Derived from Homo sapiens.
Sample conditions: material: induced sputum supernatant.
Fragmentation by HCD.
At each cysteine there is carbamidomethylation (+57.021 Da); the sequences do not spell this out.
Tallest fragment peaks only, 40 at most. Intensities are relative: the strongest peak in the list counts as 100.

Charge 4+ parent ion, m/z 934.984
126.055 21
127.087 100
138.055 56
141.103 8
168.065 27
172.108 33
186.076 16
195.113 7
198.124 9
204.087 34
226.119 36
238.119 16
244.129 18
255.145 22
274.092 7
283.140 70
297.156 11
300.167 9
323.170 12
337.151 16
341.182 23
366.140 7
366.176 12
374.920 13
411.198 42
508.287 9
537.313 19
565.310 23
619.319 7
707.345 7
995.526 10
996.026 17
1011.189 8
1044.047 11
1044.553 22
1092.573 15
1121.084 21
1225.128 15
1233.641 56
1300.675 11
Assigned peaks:
  244.129 y2 +PQ
  341.182 y3 +P
  1300.675 y12
  995.526 y19++
  1044.047 y20++ +P
  1092.573 y21++ +P
  1121.084 y22++ +G
  1233.641 y24++ +PQ
  226.119 y2-H2O
  323.170 y3-H2O
  1225.128 y24-NH3++
  283.140 internal PQG
  297.156 internal PQA
  411.198 internal GQQP
  996.026 y19++ M+1
  1044.553 y20++ M+1
Likeliest peptide: GNPQQPQAPPAGKPQGPPPPPQGGRPPRPAQGQQPPQ - 0.60
Precursor neutral mass: 3735.907 Da